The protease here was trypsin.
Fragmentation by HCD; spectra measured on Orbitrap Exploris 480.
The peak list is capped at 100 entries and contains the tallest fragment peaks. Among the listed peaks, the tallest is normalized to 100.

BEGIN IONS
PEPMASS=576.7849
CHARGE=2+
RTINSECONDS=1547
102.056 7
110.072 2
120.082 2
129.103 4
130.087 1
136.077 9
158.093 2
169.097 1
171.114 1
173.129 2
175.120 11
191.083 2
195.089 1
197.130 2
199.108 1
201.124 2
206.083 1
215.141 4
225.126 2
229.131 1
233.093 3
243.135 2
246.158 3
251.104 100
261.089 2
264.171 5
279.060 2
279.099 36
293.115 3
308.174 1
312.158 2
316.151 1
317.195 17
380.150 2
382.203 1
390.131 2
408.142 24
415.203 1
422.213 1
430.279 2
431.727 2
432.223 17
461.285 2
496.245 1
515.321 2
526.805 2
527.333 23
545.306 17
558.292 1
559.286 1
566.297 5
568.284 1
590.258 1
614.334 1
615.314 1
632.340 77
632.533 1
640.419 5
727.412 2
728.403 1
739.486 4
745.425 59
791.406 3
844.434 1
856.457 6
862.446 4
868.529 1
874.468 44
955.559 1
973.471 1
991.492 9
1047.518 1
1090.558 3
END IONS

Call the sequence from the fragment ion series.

At charge 2+, a precursor m/z of 576.7849 gives a neutral mass of 1151.555 Da.

The y series goes from the C-terminus, and its starting value is water plus a proton (19.018):
y1 175.120: +156.102 = R
y2 246.158: +71.038 = A
y3 317.195: +71.037 = A
y4 432.223: +115.028 = D
y5 545.306: +113.083 = L/I
y6 632.340: +87.034 = S
y7 745.425: +113.085 = L/I
y8 874.468: +129.043 = E
Between the last y ion and the whole peptide (MH+): 278.09 = possibly D + Y, or F + M, or M + M(+15.99) (order not shown)

b ions, from the N-terminus, starting at a proton (1.007):
b2 279.099: +278.092 = possibly D + Y, or F + M, or M + M(+15.99) (order not shown)
b3 408.142: +129.043 = E

Reading, N- to C-terminus: (278.092 Da)ELSLDAAR (unresolved stretches are given as masses). L = Leu or Ile.

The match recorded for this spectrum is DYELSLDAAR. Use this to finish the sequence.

278.092 Da is DY, whose residues add up to 278.090.
Calculated mass 1151.546 Da; observed 1151.555 Da.

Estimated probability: 0.99
Annotated peaks: 175.120 is y1 | 246.158 is y2 | 317.195 is y3 | 432.223 is y4 | 545.306 is y5 | 632.340 is y6 | 745.425 is y7 | 874.468 is y8 | 279.099 is b2 | 408.142 is b3 | 158.093 is y1-NH3 | 229.131 is y2-NH3 | 614.334 is y6-H2O | 615.314 is y6-NH3 | 727.412 is y7-H2O | 728.403 is y7-NH3 | 856.457 is y8-H2O | 261.089 is b2-H2O | 390.131 is b3-H2O | 251.104 is a2 | 380.150 is a3 | 173.129 is internal-LS-CO | 201.124 is internal-LS | 215.141 is internal-EL-CO | 225.126 is internal-EL-H2O | 243.135 is internal-EL | 293.115 is internal-YE | 316.151 is internal-SLD | 102.056 is imm. E | 136.077 is imm. Y
Likely interfering peptide: VLDHTPGAAEVLPAIAR/3 at m/z 577.33, with 430.279 is y4 | 527.333 is y5 | 566.297 is b5 | 640.419 is y6 | 739.486 is y7 | 791.406 is b8 | 862.446 is b9 | 868.529 is y8 | 991.492 is b10 | 1090.558 is b11